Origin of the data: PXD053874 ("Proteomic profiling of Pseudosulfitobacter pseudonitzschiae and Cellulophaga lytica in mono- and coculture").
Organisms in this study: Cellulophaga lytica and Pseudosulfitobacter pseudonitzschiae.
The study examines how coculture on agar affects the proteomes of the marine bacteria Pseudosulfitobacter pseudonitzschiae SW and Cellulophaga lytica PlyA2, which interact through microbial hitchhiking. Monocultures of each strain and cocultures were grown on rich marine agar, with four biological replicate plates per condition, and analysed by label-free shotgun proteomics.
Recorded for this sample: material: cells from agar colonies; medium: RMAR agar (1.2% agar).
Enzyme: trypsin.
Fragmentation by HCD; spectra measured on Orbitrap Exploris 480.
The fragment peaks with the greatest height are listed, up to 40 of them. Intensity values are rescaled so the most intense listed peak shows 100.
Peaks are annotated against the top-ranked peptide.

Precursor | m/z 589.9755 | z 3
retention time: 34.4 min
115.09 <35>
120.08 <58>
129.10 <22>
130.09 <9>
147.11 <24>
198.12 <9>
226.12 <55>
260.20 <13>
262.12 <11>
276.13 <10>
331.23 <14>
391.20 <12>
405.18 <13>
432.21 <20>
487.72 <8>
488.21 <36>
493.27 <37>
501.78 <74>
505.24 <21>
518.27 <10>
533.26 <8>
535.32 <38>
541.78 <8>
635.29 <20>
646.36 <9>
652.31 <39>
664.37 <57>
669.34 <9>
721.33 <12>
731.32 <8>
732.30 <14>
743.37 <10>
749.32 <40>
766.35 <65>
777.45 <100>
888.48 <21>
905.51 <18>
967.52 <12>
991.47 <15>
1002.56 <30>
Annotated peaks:
120.08: imm(F)
129.10: y1-H2O
130.09: y1-NH3
147.11: y1
226.12: b2-H2O
260.20: y2
262.12: int. FN
276.13: int. GFA
331.23: y3
391.20: b3
405.18: int. EGFA
432.21: b7++
487.72: b8-NH3++
488.21: b4-NH3
493.27: y9-NH3++
501.78: y9++
505.24: b4
535.32: y5
635.29: b5-NH3
652.31: b5
664.37: y6
749.32: b6-NH3
766.35: b6
777.45: y7
888.48: y8-NH3
905.51: y8
991.47: b8
1002.56: y9
Candidate peptides:
1) KDFNFNPQLEGFAIK (high)
Molecular formula: C83H122N20O23
Mass error: +3.1 ppm
Explained intensity: 86%
Source protein: Carbamoyl-phosphate synthase, large subunit (Celly_0164, F0RGH4)
Position in protein: 885-899
Precursor neutral mass: 1766.905 Da
Specificity: one end was not made by the enzyme